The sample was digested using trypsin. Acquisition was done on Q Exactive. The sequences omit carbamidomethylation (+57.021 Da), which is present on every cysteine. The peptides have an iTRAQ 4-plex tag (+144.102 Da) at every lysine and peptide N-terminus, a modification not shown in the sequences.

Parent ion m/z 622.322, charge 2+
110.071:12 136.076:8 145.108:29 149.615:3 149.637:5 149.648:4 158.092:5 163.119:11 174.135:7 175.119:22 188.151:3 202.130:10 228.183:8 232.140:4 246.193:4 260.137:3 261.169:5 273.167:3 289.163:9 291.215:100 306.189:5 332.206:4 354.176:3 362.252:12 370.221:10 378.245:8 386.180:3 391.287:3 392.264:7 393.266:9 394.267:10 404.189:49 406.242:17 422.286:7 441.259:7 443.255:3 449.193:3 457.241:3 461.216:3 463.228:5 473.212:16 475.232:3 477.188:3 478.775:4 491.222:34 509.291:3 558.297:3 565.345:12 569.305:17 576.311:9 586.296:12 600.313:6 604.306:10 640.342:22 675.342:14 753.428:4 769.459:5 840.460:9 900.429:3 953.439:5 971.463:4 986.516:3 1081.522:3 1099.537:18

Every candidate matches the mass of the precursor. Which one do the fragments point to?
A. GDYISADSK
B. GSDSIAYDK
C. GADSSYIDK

Candidate B. Totals of matched b and y ions: 4 for A, 13 for B and 7 for C.

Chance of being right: 99%
Peak identities:
291.22 → y1
406.24 → y2
569.31 → y3
640.34 → y4
753.43 → y5
840.46 → y6
202.13 → b1
289.16 → b2
404.19 → b3
491.22 → b4
604.31 → b5
675.34 → b6
953.44 → b8
386.18 → b3-H2O
473.21 → b4-H2O
586.30 → b5-H2O
174.14 → a1
261.17 → a2
463.23 → a4
576.31 → a5
136.08 → Y immonium
145.11 → whole tag